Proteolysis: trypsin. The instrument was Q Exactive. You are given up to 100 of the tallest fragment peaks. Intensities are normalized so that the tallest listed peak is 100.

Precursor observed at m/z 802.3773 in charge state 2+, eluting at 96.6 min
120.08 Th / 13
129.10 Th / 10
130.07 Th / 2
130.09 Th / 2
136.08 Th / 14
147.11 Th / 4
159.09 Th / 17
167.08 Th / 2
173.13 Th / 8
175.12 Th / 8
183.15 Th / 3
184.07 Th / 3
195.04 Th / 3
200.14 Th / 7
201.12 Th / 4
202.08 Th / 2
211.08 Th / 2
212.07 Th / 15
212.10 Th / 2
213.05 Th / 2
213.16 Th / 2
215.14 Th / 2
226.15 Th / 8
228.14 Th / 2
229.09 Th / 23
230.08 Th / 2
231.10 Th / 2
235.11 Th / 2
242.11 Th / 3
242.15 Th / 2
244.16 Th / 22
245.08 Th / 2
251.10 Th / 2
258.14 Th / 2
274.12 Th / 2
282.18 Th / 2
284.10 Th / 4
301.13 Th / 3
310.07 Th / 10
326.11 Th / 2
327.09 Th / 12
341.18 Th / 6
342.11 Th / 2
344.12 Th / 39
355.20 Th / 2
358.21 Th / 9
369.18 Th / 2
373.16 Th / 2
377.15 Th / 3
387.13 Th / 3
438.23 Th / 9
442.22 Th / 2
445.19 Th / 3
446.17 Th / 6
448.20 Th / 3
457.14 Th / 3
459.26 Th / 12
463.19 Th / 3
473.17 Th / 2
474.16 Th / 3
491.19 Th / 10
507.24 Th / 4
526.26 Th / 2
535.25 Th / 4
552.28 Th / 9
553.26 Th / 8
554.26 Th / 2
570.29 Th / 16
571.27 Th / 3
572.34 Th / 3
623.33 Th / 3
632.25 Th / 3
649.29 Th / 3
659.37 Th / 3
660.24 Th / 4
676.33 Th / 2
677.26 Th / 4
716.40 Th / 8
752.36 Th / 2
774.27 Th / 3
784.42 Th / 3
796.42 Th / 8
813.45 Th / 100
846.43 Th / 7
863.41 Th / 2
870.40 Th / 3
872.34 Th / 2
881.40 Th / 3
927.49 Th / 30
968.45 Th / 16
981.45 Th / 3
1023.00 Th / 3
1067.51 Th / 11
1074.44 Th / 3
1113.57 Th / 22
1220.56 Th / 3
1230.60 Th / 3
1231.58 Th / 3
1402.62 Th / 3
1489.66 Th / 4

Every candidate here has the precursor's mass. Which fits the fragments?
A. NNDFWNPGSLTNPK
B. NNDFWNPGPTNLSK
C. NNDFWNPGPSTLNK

Answer: A (NNDFWNPGSLTNPK). Matching the b and y ions to the spectrum gives 14 for A, 10 for B and 10 for C.

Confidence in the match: almost certain
Peaks accounted for:
- y1, 147.11
- y2, 244.16
- y3, 358.21
- y4, 459.26
- y5, 572.34
- y6, 659.37
- y7, 716.40
- y8, 813.45
- y9, 927.49
- y10, 1113.57
- b2, 229.09
- b3, 344.12
- b4, 491.19
- b5, 677.26
- y1-18, 129.10
- y1-17, 130.09
- y2-18, 226.15
- y3-17, 341.18
- y8-17, 796.42
- b2-18, 211.08
- b2-17, 212.07
- b3-18, 326.11
- b3-17, 327.09
- b4-18, 473.17
- b4-17, 474.16
- b5-17, 660.24
- b6-17, 774.27
- a4, 463.19
- int(SL-28), 173.13
- int(SL), 201.12
- int(ND-28), 202.08
- int(NP), 212.10
- int(LT), 215.14
- int(ND), 230.08
- int(PGS), 242.11
- int(GSL), 258.14
- int(WN), 301.13
- int(PGSL), 355.20
- int(NDF), 377.15
- int(FWN), 448.20
- int(PGSLTN), 570.29
- imm(F), 120.08
- imm(W), 159.09